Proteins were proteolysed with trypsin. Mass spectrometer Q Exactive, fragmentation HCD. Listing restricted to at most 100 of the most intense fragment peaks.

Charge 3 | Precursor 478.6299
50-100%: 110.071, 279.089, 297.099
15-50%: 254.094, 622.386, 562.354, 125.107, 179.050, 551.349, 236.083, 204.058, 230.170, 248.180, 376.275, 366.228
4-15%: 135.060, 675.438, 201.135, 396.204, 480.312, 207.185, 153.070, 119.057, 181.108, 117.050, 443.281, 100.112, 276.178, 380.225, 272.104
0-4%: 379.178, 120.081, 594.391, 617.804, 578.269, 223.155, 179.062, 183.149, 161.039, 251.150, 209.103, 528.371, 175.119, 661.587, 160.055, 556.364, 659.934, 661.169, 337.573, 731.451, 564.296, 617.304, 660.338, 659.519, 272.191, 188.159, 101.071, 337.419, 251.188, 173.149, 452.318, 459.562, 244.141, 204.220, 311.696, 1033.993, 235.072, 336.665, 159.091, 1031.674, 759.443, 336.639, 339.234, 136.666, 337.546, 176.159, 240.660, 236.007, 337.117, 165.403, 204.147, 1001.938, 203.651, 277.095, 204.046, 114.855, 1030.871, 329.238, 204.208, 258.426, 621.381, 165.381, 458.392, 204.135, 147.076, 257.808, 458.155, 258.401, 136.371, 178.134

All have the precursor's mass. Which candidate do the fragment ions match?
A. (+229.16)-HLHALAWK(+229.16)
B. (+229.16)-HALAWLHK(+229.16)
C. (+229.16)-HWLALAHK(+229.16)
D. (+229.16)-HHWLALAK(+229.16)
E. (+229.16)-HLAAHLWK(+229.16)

E, namely (+229.16)-HLAAHLWK(+229.16).

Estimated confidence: confident
Labelled peaks:
* 110.071 = imm. H
* 159.091 = imm. W
* 230.170 = cleaved tag
* 240.660 = b2++
* 276.178 = b3++
* 311.696 = b4++
* 339.234 = a1+
* 376.275 = y1+
* 380.225 = b5++
* 452.318 = a2+
* 480.312 = b2+
* 551.349 = b3+
* 562.354 = y2+
* 594.391 = a4+
* 622.386 = b4+
* 675.438 = y3+
* 731.451 = a5+
* 759.443 = b5+